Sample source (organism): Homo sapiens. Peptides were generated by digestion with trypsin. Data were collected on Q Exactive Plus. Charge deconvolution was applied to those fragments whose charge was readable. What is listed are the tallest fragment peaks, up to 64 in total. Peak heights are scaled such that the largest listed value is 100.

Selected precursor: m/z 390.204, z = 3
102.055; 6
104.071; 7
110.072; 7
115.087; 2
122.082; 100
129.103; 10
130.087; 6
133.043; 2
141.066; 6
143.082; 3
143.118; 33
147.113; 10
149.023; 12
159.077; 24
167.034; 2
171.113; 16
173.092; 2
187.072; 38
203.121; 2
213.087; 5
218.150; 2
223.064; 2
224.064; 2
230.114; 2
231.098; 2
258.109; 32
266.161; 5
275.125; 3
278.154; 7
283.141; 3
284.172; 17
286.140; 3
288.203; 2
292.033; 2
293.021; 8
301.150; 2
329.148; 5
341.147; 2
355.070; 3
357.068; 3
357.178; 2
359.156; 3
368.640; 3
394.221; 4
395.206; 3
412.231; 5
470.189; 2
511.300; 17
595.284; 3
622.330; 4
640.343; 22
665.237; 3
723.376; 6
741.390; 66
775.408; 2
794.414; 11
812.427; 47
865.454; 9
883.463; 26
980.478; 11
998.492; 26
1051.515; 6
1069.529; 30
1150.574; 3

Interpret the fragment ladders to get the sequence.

Charge 3+ and m/z 390.204 put the neutral mass of the precursor at 1167.590 Da.

From the C-terminus, the y series, with water plus one proton (19.018) as its origin:
y1 147.113: +128.095 = K
y2 284.172: +137.059 = H
y3 412.231: +128.059 = Q
y4 511.300: +99.069 = V
y5 640.343: +129.043 = E
y6 741.390: +101.047 = T
y7 812.427: +71.037 = A
y8 883.463: +71.036 = A
y9 998.492: +115.029 = D
y10 1069.529: +71.037 = A
Step from the final y ion to the whole peptide (MH+): 99.07 = V

Here is the b series, read from the N-terminus and starting from a proton (1.007):
b2 171.113: +170.106 = tentatively A + V, or G + L/I, order unknown
b3 286.140: +115.027 = D
b4 357.178: +71.038 = A

The matched sequence, VADAATEVQHK, has a theoretical mass of 1167.588 Da.

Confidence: very strong, 99%
Annotated peaks: y_1 147.113, y_2 284.172, y_3 412.231, y_4 511.300, y_5 640.343, y_6 741.390, y_7 812.427, y_8 883.463, y_9 998.492, y_10 1069.529, b_2 171.113, b_3 286.140, b_4 357.178, y_1-H2O 129.103, y_1-NH3 130.087, y_2-H2O 266.161, y_3-H2O 394.221, y_3-NH3 395.206, y_5-H2O 622.330, y_6-H2O 723.376, y_7-H2O 794.414, y_8-H2O 865.454, y_9-H2O 980.478, y_10-H2O 1051.515, a_2 143.118, AA-CO internal 115.087, AA internal 143.082, AD-CO internal 159.077, AT internal 173.092, AD internal 187.072, TE-H2O internal 213.087, TE internal 231.098, ADA internal 258.109, ADAA internal 329.148, DAAT internal 359.156, E immonium 102.055, H immonium 110.072